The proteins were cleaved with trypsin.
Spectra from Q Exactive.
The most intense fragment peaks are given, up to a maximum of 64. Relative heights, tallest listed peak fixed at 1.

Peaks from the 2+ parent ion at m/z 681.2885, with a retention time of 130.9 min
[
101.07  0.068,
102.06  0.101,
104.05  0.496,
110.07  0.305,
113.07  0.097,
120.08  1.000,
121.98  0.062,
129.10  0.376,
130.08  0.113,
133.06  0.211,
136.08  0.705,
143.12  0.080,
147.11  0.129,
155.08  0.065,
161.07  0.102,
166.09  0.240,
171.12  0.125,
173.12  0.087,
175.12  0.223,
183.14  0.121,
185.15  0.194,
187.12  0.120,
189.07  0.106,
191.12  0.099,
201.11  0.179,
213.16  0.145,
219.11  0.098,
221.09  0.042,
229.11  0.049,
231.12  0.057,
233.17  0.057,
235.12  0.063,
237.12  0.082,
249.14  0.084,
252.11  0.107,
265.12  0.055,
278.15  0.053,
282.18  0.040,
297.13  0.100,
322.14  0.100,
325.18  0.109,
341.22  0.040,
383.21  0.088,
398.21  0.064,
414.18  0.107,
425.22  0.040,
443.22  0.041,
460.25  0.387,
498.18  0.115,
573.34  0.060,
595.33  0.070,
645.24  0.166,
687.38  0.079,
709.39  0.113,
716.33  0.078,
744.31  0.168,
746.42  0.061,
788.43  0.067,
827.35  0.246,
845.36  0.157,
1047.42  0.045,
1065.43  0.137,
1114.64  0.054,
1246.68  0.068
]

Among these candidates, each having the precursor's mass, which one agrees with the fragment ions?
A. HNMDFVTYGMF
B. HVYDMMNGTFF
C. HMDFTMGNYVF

Answer: A (HNMDFVTYGMF). b and y ions with a match: 8 for A, 1 for B and 1 for C.

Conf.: secure
Fragment annotation: 166.09 is y1 | 297.13 is y2 | 252.11 is b2 | 498.18 is b4 | 645.24 is b5 | 744.31 is b6 | 845.36 is b7 | 1065.43 is b9 | 827.35 is b7-H2O | 414.18 is b7-H2O++ | 1047.42 is b9-H2O | 221.09 is int. YG | 265.12 is int. TY | 322.14 is int. TYG | 104.05 is immonium M | 110.07 is immonium H | 120.08 is immonium F | 136.08 is immonium Y